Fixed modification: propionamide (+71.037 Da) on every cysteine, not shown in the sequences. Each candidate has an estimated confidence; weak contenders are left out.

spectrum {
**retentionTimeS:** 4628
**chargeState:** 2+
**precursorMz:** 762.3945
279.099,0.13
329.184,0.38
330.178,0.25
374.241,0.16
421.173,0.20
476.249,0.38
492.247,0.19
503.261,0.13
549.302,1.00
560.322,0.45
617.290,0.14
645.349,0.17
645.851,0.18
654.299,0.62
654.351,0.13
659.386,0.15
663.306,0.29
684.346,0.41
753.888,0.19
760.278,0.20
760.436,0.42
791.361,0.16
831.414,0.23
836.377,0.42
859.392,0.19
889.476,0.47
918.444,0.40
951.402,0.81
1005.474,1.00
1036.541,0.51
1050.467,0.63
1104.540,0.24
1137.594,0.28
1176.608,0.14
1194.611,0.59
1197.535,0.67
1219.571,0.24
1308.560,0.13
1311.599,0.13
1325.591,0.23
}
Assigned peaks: 374.24 y3, 560.32 y4, 659.39 y5, 760.44 y6, 889.48 y7, 1036.54 y8, 1137.59 y9, 1194.61 y10, 654.35 y11^2, 1176.61 y10-H2O, 645.35 y11-H2O^2, 617.29 b6-H2O, 753.89 prec-NH3^2, 645.85 y11-H2O^2+i
Assignment: TDIGTFETVWQVK
Confidence: 99%
Modifications: none
Molecular formula: C70H106N16O22
Precursor error: +5.0 ppm
Cleavages seen: 9 of 12
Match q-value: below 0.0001
Taxon: Homo sapiens
Observed mass: 1522.774 Da
Peptide ends: one end was not made by the enzyme

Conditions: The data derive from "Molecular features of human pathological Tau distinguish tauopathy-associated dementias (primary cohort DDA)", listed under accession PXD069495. The biological material was derived from Homo sapiens. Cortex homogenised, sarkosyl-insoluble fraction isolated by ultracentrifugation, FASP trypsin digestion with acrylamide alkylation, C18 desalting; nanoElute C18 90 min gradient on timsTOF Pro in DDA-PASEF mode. The sample: material: cerebral cortex; clinical group: chronic traumatic encephalopathy; extract: sarkosyl-insoluble fraction. Digest: trypsin. The measurements were made on timsTOF Pro.